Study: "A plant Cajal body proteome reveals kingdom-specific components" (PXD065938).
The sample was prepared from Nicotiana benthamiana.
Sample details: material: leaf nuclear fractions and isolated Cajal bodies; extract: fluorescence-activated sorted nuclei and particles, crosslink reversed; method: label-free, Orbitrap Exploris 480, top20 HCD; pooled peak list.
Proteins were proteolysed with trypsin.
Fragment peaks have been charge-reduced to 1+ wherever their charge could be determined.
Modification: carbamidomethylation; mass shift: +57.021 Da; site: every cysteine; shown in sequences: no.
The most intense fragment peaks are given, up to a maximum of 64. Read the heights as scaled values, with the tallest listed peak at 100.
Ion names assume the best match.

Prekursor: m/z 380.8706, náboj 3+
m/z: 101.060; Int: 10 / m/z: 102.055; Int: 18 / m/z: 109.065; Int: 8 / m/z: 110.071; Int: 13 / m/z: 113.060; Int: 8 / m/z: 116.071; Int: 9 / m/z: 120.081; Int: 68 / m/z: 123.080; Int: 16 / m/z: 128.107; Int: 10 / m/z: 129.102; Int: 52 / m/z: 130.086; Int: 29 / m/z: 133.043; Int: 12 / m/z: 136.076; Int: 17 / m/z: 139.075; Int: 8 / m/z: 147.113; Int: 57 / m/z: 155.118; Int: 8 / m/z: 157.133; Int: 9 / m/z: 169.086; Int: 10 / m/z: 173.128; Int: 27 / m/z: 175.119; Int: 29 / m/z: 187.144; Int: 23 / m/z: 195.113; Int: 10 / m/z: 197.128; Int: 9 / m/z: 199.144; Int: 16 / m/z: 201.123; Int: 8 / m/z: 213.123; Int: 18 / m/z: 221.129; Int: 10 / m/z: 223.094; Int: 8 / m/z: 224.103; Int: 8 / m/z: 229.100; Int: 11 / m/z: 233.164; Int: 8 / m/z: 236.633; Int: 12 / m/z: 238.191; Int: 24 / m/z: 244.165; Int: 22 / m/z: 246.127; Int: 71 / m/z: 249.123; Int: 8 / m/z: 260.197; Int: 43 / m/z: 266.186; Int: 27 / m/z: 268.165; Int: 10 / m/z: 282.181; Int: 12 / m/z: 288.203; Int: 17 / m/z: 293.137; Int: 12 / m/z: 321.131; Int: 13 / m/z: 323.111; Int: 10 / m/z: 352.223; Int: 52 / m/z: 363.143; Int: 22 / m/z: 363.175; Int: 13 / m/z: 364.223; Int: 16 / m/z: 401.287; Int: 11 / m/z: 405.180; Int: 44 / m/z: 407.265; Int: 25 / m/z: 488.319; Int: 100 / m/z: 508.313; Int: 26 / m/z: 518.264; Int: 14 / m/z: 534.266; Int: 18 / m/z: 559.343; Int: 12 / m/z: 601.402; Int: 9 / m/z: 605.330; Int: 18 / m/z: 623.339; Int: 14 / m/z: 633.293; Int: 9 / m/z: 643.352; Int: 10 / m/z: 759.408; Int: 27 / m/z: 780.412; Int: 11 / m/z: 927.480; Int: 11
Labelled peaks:
* 147.113 = y1 +K
* 260.197 = y2 +L
* 407.265 = y3 +F
* 508.313 = y4 +T
* 623.339 = y5 +D
* 405.180 = b3 +KM(ox)E
* 518.264 = b4 +L
* 633.293 = b5 +D
* 129.102 = y1-H2O
* 130.086 = y1-NH3
* 605.330 = y5-H2O
* 102.055 = imm E
* 120.081 = imm F
Suggested sequence: KM(ox)ELDTFLK [99%]
Molecular formula: C51H85N11O16S; Theoretical neutral mass: 1139.5896 Da; Precursor error: +0.3 ppm; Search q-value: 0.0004; Observed mass: 1139.590 Da